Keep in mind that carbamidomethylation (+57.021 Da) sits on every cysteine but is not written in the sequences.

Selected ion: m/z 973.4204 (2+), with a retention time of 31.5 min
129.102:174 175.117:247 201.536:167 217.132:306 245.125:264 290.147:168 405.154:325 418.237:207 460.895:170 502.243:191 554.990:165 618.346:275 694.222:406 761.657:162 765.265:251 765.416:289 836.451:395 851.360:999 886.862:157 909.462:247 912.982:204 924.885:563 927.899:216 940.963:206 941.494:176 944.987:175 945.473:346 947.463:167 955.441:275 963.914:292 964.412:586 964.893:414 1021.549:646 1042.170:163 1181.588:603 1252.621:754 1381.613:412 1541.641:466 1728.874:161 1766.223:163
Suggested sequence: PFCCEACGQAFSLKDR
Estimated confidence: very high, 99%
Alternative assignments: n/a
Modified residues: only the fixed ones
Monoisotopic mass: 1944.8281 Da
Explained intensity: 68%
Measured neutral mass: 1944.826 Da
Identified fragments: 175.117 (y1), 217.132 (a2), 245.125 (b2), 290.147 (y2), 405.154 (b3), 418.237 (y3), 618.346 (y5), 694.222 (b5), 765.265 (b6), 765.416 (y6), 836.451 (y7), 851.360 (y14(2+)), 924.885 (y15(2+)), 964.412 (precursor-18(2+)), 964.893 (precursor-17(2+)), 1021.549 (y9), 1181.588 (y10), 1252.621 (y11), 1381.613 (y12), 1541.641 (y13)

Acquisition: Recorded for this sample: run type: standard. The fragmentation method was HCD. The sample consists of synthetic peptides.